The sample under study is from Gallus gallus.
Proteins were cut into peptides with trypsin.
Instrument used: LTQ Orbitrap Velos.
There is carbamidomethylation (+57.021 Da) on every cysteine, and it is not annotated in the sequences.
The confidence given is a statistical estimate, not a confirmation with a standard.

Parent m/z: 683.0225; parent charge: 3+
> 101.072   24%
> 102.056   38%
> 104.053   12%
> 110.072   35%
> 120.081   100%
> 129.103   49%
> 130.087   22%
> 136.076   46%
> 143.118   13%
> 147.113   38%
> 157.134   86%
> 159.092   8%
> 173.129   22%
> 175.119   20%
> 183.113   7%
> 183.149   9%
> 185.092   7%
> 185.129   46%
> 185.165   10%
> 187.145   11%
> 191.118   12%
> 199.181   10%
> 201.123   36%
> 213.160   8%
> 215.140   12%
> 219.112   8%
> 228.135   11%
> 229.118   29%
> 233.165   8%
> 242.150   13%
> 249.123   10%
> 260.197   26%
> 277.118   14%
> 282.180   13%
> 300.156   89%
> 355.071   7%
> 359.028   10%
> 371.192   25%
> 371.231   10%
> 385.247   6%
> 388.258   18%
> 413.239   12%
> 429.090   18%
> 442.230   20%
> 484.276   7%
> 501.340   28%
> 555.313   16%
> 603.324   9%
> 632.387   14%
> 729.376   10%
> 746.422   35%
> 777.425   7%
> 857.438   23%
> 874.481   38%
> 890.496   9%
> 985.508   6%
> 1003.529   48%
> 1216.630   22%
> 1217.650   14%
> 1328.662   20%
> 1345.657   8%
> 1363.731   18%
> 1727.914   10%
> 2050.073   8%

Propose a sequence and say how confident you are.
AIDIAAFEGGVEQNMLQIK
Probability correct: 99%
Not ruled out: none in contention

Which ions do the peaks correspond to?
| m/z | ion |
|---|---|
| 120.08 | imm F |
| 300.16 | b3 |
| 157.13 | a2 |
| 129.10 | y1-H2O |
| 1003.53 | y8 |
| 185.13 | b2 |
| 147.11 | y1 |
| 874.48 | y7 |
| 102.06 | imm E |
| 201.12 | int ID-CO |
| 746.42 | y6 |
| 229.12 | int ID |
| 501.34 | y4 |
| 260.20 | y2 |
| 371.19 | int DIAA |
| 101.07 | imm Q |
| 130.09 | y1-NH3 |
| 1216.63 | y11 |
| 1328.66 | y12-NH3 |
| 388.26 | y3 |
| 555.31 | b6 |
| 277.12 | int FE |
| 242.15 | int LQ |
| 413.24 | b4 |
| 191.12 | int AF-CO |
| 104.05 | imm M |
| 249.12 | int FE-CO |
| 371.23 | y3-NH3 |
| 219.11 | int AF |
| 484.28 | b5 |
| 985.51 | y8-H2O |
| 385.25 | a4 |

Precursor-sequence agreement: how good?
Calculated m/z 683.0225 implies an error of 0.0 ppm.

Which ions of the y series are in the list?
y1, y2, y3, y4, y6, y7, y8 and y11.

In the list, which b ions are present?
b2, b3, b4, b5 and b6.